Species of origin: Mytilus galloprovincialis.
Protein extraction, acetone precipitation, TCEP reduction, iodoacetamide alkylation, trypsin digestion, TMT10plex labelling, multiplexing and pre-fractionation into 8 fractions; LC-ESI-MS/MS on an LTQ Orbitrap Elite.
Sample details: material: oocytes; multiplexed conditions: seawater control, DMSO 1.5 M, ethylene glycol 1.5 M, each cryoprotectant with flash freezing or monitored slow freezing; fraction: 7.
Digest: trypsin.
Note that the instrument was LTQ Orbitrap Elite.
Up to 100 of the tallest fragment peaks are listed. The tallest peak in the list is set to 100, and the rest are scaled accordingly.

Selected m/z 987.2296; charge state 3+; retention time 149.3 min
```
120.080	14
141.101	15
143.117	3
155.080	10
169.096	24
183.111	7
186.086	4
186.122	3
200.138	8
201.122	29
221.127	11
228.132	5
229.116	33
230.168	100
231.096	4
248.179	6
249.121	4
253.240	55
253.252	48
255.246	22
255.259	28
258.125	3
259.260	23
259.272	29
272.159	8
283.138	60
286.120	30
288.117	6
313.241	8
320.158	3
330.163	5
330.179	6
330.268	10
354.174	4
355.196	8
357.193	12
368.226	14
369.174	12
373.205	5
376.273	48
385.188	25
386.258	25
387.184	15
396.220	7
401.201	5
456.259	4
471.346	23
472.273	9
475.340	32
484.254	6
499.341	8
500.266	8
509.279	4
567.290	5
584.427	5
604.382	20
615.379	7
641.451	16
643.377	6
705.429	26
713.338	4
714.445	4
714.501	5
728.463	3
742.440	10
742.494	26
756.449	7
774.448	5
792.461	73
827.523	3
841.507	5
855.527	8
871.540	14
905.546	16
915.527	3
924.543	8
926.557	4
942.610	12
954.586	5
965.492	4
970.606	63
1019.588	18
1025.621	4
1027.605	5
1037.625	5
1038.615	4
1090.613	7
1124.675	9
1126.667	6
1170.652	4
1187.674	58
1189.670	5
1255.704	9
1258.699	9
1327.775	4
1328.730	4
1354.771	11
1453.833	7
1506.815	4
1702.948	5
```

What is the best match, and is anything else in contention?
#1 VETGIIK[+229.1629]PGMVVTFAPANISTEVK[+229.1629] 99%

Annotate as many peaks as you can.
imm F	120.080
a2	201.122
b2	229.116
cleaved tag	230.168
internal-TGI	272.159
internal-PAN	283.138
internal-PGM	286.120
internal-ETG	288.117
internal-TFA	320.158
b3	330.163
internal-MVV	330.179
internal-APAN	354.174
b4-H2O	369.174
y1	376.273
internal-PGMV	385.188
b4	387.184
internal-PANI	396.220
internal-ETGI	401.201
a5	472.273
y2	475.340
internal-PGMVV	484.254
b5	500.266
internal-IIK[+229.1629]	584.427
y3	604.382
internal-GIIK[+229.1629]	641.451
internal-K[+229.1629]PGM	643.377
y4	705.429
y5-H2O	774.448
y5	792.461
y6	905.546
a7	942.610
b7	970.606
y7	1019.588
y8	1090.613
b9	1124.675
y9-NH3	1170.652
y9	1187.674
b10	1255.704
y10	1258.699
b11	1354.771
y12	1506.815